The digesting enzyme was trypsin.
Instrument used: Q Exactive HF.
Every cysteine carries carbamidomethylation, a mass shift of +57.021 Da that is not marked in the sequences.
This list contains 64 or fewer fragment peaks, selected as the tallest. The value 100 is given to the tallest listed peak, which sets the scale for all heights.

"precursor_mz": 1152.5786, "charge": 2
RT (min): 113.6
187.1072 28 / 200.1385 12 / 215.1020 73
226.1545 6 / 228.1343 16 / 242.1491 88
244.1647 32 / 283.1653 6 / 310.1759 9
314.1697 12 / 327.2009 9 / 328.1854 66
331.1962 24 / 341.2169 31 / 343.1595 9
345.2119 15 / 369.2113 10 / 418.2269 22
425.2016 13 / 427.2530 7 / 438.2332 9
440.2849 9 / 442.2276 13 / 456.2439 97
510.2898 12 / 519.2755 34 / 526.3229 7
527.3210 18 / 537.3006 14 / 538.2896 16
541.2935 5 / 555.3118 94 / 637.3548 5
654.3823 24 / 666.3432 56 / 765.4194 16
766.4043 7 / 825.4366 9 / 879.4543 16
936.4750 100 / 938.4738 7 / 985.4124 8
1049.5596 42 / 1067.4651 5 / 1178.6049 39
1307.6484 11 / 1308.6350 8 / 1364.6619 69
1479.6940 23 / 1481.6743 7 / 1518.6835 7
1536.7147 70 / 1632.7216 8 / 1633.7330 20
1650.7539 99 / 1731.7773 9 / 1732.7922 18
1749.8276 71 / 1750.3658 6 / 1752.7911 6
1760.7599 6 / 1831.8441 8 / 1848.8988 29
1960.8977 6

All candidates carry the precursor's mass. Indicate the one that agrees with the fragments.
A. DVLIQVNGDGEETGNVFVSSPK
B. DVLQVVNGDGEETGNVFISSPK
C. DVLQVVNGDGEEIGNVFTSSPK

Candidate C. Number of matched b and y ions: 5 for A, 18 for B and 22 for C.

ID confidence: probable
Interpreted peaks: 187.1072 -> a2, 200.1385 -> int(QV-28), 215.1020 -> b2, 226.1545 -> y2-18, 228.1343 -> int(QV), 242.1491 -> int(LQ), 244.1647 -> y2, 310.1759 -> b3-18, 314.1697 -> y3-17, 327.2009 -> int(QVV), 328.1854 -> b3, 331.1962 -> y3, 341.2169 -> int(VLQ), 418.2269 -> y4, 438.2332 -> b4-18, 440.2849 -> int(VLQV), 456.2439 -> b4, 519.2755 -> y5, 527.3210 -> a5, 537.3006 -> b5-18, 538.2896 -> b5-17, 555.3118 -> b5, 637.3548 -> b6-17, 654.3823 -> b6, 666.3432 -> y6, 825.4366 -> b8, 879.4543 -> y8, 936.4750 -> y9, 1049.5596 -> y10, 1178.6049 -> y11, 1307.6484 -> y12, 1364.6619 -> y13, 1479.6940 -> y14, 1536.7147 -> y15, 1633.7330 -> y16-17, 1650.7539 -> y16, 1732.7922 -> y17-17, 1749.8276 -> y17, 1848.8988 -> y18